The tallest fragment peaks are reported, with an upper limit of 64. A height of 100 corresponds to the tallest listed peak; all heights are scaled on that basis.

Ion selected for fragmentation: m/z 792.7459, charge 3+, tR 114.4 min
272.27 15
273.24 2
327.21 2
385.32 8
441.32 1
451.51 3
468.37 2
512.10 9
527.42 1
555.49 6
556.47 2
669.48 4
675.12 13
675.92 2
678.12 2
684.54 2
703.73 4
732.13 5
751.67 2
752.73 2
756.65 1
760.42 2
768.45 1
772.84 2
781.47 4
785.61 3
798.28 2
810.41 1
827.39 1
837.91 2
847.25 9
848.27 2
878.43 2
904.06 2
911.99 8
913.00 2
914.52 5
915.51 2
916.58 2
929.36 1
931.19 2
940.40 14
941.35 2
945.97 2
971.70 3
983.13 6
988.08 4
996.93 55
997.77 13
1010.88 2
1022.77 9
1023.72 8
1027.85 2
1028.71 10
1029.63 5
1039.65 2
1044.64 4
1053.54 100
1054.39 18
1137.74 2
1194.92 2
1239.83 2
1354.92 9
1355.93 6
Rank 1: (+304.21)-TFTMEGGPGGDPQLEGLIPR - very high, 99%
Modifications: a TMTpro tag on the N-terminus
Elemental formula: C98[13C]7H167N25[15N]2O33S
Precursor error: +1.8 ppm
Matched intensity: 48%
Bond coverage: 11 of 19
Assignments: 272.27 = y2 | 385.32 = y3 | 512.10 = y9^2 | 555.49 = y5 | 556.47 = y5 iso1 | 675.12 = y13^2 | 678.12 = b11^2 | 684.54 = y6 | 703.73 = y14^2 | 732.13 = y15^2 | 781.47 = b13-H2O^2 | 785.61 = b4 | 847.25 = b14^2 | 914.52 = b5 | 915.51 = b5 iso1 | 940.40 = b16^2 | 971.70 = b6 | 996.93 = b17^2 | 1022.77 = y9 | 1028.71 = b7 | 1029.63 = b7 iso1 | 1137.74 = y10 | 1354.92 = b11 | 1355.93 = b11 iso1

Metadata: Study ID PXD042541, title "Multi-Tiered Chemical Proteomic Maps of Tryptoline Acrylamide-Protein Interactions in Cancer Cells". Taxonomy: Homo sapiens. Digestion enzyme: trypsin. The spectra were recorded with CID fragmentation. Fragment masses are of low resolution, good to about 0.5 m/z.